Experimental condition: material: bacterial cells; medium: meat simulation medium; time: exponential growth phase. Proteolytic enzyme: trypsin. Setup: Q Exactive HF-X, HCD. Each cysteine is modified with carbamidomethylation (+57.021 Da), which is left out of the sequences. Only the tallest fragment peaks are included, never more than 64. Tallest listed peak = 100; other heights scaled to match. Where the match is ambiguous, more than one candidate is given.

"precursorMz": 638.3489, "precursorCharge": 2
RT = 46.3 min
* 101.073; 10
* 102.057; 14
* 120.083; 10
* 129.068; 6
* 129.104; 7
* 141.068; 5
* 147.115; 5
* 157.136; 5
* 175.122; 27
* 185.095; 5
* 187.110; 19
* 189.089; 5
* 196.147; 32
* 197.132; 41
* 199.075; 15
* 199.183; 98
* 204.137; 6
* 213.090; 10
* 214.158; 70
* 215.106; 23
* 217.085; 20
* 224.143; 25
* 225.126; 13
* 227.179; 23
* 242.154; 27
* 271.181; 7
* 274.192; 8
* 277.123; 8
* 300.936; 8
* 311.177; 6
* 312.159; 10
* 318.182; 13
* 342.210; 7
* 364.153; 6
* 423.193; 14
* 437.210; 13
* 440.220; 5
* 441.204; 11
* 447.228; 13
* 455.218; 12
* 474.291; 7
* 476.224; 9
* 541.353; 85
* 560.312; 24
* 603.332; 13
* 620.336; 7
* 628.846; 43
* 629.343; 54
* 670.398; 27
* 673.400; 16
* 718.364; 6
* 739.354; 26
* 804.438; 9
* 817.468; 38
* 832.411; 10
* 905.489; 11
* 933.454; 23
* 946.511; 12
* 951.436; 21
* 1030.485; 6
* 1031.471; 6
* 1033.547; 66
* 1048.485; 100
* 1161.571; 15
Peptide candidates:
  QLETMILENGK, 90%
  QLSEFEPAVVR selected as M+1, 5%
Modified residues: none
Intensity explained: 27%
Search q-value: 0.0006
Protein: Xanthine phosphoribosyltransferase (xpt, A0A1D2K871)
Measured neutral mass: 1274.683 Da
Order taken from the database: Q1-L2
Peak labels (top candidate): 214.16 -> a2, 629.34 -> parent-H2O^2, 242.15 -> b2, 224.14 -> b2-H2O, 560.31 -> y5, 187.11 -> y2-NH3, 673.40 -> y6, 102.06 -> imm(E), 225.13 -> b2-NH3, 447.23 -> y4, 318.18 -> y3, 455.22 -> b4-NH3, 905.49 -> y8, 101.07 -> a1, 804.44 -> y7, 129.10 -> y1-H2O, 204.14 -> y2, 147.12 -> y1
Apparently also in the isolation window: IIDTNDEWIR (2+), giving 175.12 -> y1, 227.18 -> b2, 342.21 -> b3, 474.29 -> y3, 603.33 -> y4, 718.36 -> y5, 832.41 -> y6, 933.45 -> y7, 1048.49 -> y8, 1161.57 -> y9